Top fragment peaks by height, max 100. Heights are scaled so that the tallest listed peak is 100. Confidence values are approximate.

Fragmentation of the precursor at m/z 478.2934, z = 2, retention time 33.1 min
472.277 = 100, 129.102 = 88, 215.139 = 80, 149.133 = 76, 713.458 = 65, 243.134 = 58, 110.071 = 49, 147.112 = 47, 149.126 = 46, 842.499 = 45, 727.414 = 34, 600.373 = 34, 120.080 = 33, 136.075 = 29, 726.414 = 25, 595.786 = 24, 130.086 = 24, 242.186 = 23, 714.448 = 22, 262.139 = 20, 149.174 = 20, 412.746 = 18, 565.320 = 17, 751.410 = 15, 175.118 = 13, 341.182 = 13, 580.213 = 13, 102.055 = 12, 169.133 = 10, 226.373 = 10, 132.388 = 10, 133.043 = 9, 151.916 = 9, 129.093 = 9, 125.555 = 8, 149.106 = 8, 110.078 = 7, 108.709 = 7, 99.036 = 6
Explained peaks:
ion	m/z
E immonium	102.06
y1-H2O	129.10
y1-NH3	130.09
y1	147.11
a2	215.14
int(LK)	242.19
b2	243.13
y2	262.14
y7-H2O++	412.75
y4	472.28
y5	600.37
y6	713.46
y7	842.50
Peptide candidates:
1. LELKPIDK (very high)
Modified residues: none
Monoisotopic mass: 954.5750 Da
Precursor error: -2.9 ppm
Explained intensity: 54%
Protein's organism: Homo sapiens
Order not shown by the fragments: P5-I6

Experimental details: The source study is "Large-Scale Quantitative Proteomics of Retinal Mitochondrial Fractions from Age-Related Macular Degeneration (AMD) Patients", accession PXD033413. The specimen is from Homo sapiens. Sample conditions: material: retinal pigment epithelium, organelle-enriched fraction; clinical group: no AMD (Minnesota Grading System stage 1). Protein digestion was performed with trypsin. The mass spectrometer was Orbitrap Fusion Lumos.